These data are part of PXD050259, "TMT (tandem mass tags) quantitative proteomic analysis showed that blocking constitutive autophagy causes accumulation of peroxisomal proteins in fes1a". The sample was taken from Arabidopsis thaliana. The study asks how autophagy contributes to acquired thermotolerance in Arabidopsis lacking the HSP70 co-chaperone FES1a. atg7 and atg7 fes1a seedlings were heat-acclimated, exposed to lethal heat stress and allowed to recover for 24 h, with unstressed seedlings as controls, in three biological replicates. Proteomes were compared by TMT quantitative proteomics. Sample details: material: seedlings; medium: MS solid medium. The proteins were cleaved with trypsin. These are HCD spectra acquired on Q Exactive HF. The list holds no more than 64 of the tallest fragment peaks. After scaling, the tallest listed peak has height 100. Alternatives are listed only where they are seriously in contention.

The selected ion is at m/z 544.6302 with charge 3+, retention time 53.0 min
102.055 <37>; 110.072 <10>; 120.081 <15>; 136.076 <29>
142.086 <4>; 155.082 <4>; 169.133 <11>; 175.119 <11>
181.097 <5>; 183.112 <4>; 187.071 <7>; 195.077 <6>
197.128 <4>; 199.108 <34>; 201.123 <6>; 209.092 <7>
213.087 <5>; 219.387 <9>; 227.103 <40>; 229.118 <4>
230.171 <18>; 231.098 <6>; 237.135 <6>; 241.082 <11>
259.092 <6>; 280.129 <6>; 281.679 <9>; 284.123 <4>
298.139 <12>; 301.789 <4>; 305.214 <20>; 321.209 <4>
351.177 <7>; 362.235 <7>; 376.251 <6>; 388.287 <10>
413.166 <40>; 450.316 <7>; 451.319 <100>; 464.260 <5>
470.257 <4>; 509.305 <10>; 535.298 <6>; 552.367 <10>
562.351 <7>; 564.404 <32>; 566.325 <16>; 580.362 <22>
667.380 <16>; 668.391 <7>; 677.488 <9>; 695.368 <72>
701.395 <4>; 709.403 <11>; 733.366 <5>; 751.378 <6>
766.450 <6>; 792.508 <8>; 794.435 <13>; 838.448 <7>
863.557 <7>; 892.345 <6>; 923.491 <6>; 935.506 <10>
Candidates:
1) [TMTpro]-GFGEVEEEK[TMTpro] (confidence 0.99)
Modified residues: a TMTpro tag on the N-terminus and a TMTpro tag on K9
Theoretical neutral mass: 1630.8699 Da
Mass error: -0.7 ppm
Order not shown by the fragments: none
Fragment assignments:
* 451.319 = y1
* 580.362 = y2
* 709.403 = y3
* 838.448 = y4
* 362.235 = b1
* 509.305 = b2
* 566.325 = b3
* 695.368 = b4
* 794.435 = b5
* 562.351 = y2-H2O
* 281.679 = y2-H2O++
* 102.055 = imm(E)
* 120.081 = imm(F)
* 305.214 = intact tag